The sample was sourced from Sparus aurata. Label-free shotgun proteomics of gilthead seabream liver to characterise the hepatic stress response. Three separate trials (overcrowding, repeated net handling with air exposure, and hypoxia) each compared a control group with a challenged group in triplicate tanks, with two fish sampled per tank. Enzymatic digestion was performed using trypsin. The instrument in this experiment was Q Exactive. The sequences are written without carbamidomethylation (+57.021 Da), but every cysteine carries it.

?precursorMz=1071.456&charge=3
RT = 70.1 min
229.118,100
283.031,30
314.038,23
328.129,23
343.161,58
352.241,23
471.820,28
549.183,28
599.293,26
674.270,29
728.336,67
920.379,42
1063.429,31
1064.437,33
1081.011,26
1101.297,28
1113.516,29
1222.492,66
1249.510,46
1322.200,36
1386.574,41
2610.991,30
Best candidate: VEIGGDAQTTDGTEPSHMHYENDENYFR
Confidence: tentative
Ions assigned: {"229.118": "b2+", "728.336": "y5+", "343.161": "IGGD internal", "1249.510": "y9+", "1386.574": "y10+", "1063.429": "y17++", "599.293": "y4+"}